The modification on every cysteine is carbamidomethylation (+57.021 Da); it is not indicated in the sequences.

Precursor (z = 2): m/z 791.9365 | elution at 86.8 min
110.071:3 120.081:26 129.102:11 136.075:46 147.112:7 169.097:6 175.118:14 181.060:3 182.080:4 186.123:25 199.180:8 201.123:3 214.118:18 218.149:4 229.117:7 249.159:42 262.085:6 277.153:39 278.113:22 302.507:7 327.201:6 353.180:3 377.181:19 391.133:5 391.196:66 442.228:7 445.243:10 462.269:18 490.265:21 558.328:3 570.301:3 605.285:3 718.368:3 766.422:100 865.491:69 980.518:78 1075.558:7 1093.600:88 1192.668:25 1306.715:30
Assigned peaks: y_1 (175.118); y_4 (570.301); y_6 (766.422); y_7 (865.491); y_8 (980.518); y_9 (1093.600); y_10 (1192.668); y_11 (1306.715); b_2 (277.153); b_3 (391.196); b_4 (490.265); b_6 (718.368); a_2 (249.159); a_4 (462.269); int NV-CO (186.123); int VT (201.123); int NV (214.118); int LD (229.117); int YN (278.113); int NVL (327.201); int YNV (377.181); int NVLD (442.228); int PVTF (445.243); imm F (120.081); imm Y (136.075)
Putative peptide: IYNVLDVPVTFFR (confident)
Elemental formula: C77H115N17O19
Calculated monoisotopic mass: 1581.8555 Da
Precursor mass error: +1.9 ppm
Explained intensity: 91%
Bonds covered: 8 of 12
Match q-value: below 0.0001
Protein's organism: Nasonia vitripennis
Measured neutral mass: 1581.858 Da
Order not shown by the fragments: I1-Y2, P8-V9, T10-F12

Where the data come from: Species: Nasonia vitripennis. Proteolytic enzyme: trypsin. Data acquired on Q Exactive HF.